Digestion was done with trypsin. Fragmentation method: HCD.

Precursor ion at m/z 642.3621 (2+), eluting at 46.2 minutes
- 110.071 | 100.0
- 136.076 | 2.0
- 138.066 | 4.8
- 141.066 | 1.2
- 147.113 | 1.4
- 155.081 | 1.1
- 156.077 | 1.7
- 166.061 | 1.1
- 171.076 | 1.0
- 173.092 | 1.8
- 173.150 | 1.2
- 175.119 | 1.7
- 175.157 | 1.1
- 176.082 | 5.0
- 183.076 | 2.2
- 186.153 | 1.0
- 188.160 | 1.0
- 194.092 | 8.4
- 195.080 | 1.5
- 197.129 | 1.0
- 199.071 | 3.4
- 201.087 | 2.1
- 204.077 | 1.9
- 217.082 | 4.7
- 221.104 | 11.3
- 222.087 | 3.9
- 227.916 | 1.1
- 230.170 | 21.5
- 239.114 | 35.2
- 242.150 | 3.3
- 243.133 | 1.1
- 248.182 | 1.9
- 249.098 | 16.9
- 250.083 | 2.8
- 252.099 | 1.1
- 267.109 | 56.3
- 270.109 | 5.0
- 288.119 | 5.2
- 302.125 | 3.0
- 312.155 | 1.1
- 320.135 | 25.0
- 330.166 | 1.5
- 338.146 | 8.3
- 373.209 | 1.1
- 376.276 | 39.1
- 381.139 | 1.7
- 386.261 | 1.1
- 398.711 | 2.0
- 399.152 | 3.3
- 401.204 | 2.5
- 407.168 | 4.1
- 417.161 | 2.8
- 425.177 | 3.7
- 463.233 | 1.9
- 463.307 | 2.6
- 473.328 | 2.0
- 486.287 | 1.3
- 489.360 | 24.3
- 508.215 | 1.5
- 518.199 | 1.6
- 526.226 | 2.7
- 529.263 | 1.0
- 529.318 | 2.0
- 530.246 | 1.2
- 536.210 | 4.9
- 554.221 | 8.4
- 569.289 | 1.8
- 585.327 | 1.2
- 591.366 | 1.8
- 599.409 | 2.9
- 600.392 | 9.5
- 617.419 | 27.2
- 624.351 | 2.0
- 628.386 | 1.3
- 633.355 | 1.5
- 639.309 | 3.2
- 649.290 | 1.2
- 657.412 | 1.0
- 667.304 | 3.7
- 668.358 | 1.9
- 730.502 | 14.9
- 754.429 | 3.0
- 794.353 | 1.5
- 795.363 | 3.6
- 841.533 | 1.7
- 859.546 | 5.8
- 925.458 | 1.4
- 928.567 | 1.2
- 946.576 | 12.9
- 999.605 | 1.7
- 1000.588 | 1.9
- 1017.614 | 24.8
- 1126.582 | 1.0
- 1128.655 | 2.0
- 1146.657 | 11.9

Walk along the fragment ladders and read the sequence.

The neutral mass calculated from the precursor m/z 642.3621 and charge 2+ is 1282.710 Da.

The y series is read from the C-terminus and starts from water plus a proton (19.018):
y1 376.276: +357.258 = K(+229.16)
y2 489.360: +113.084 = L/I
y3 617.419: +128.059 = Q
y4 730.502: +113.083 = L/I
y5 859.546: +129.044 = E
y6 946.576: +87.030 = S
y7 1017.614: +71.038 = A
y8 1146.657: +129.043 = E
Whole peptide (MH+) minus the last y ion: 137.06 = H

Beginning at a proton (1.007), read the b ions from the N-terminus:
b2 267.109: +266.102 = a gap consistent with E + H
b3 338.146: +71.037 = A
b4 425.177: +87.031 = S
b5 554.221: +129.044 = E
b6 667.304: +113.083 = L/I
b7 795.363: +128.059 = Q
The gap from the last b ion to the whole peptide (MH+, less water) is 470.34, which corresponds to a gap consistent with K(+229.16) + L/I

Calculated mass 1282.708 Da; matched peptide HEASEIQIK(tmt). The masses do not tell L from I, so that choice is not read from the ladders.

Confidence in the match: confident, 99%
Peak labels: {"110.071": "imm H", "173.092": "internal EA-CO", "183.076": "internal EA-H2O", "199.071": "internal SE-H2O", "201.087": "internal EA", "217.082": "internal SE", "230.170": "whole tag", "239.114": "a2", "242.150": "internal IQ", "243.133": "internal EI", "249.098": "b2-H2O", "267.109": "b2", "270.109": "internal EAS-H2O", "288.119": "internal EAS", "312.155": "internal SEI-H2O", "320.135": "b3-H2O", "330.166": "internal SEI", "338.146": "b3", "376.276": "y1", "401.204": "internal ASEI", "407.168": "b4-H2O", "417.161": "internal EASE", "425.177": "b4", "489.360": "y2", "526.226": "a5", "536.210": "b5-H2O", "554.221": "b5", "599.409": "y3-H2O", "600.392": "y3-NH3", "617.419": "y3", "633.355": "prec-H2O 2+", "639.309": "a6", "649.290": "b6-H2O", "667.304": "b6", "730.502": "y4", "795.363": "b7", "841.533": "y5-H2O", "859.546": "y5", "928.567": "y6-H2O", "946.576": "y6", "999.605": "y7-H2O", "1000.588": "y7-NH3", "1017.614": "y7", "1128.655": "y8-H2O", "1146.657": "y8"}